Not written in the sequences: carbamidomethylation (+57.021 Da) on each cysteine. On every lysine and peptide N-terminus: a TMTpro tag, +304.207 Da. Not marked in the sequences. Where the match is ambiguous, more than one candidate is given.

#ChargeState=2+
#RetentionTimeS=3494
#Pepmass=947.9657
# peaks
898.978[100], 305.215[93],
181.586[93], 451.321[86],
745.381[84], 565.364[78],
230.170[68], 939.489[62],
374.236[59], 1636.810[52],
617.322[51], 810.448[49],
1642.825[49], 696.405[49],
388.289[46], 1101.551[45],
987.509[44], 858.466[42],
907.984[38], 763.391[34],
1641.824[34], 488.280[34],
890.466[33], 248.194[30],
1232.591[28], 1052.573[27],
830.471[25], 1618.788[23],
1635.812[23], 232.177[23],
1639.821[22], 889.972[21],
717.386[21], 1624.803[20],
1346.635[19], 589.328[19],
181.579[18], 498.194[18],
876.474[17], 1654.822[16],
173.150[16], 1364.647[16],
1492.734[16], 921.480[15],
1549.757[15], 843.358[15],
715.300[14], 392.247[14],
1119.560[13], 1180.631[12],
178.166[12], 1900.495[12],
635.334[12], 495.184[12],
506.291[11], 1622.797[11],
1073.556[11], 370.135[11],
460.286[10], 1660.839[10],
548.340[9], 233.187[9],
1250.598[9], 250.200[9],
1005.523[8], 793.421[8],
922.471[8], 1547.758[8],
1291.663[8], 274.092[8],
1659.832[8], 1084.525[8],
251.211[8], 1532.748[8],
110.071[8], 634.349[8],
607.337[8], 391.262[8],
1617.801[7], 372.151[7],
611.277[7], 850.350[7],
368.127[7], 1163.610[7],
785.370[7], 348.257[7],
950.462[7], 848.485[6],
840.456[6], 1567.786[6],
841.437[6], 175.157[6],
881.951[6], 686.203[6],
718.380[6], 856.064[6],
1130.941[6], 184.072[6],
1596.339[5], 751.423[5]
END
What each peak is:
451.321,y1 +K
565.364,y2 +N
696.405,y3 +M
810.448,y4 +N
939.489,y5 +E
1052.573,y6 +I
1180.631,y7 +Q
715.300,b3 +S(+79.97)NE
843.358,b4 +Q
548.340,y2-NH3
793.421,y4-NH3
921.480,y5-H2O
922.471,y5-NH3
1163.610,y7-NH3
1291.663,y8-H2O
488.280,b2-H3PO4
617.322,b3-H3PO4
745.381,b4-H3PO4
858.466,b5-H3PO4
987.509,b6-H3PO4
1101.551,b7-H3PO4
1232.591,b8-H3PO4
1346.635,b9-H3PO4
898.978,precursor-H3PO4 2+
372.151,internal NEQ
305.215,intact tag
Best match: S(+79.97)NEQIENMNK
How sure: confident, 99%
Runners-up: none
Formula: C63[13C]14H130N17[15N]4O29PS
Error: +0.8 ppm
Cleavages seen: 7 of 9
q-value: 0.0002
Source protein: SNF2 helicase, putative (PF3D7_0624600, C6KT82)
Observed mass: 1893.917 Da
Residues whose order the peaks leave open: S1-E3

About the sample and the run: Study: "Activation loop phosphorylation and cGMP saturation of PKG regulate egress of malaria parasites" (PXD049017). Species sampled: Plasmodium falciparum 3D7. The sample: strain: 3D7; material: schizonts; treatment: compound 2 for 2 h then washout for 15 min; extract: phosphopeptides (SMOAC TiO2 and Fe-NTA), high pH reversed-phase fraction; tmt mix: PKG-GFP control, pkg T695A and pkg T695E lines (rapamycin treated), 3 biological x 2 technical replicates; fraction: 4. The protease here was trypsin. The fragmentation method was HCD, and the measurements were made on Orbitrap Eclipse.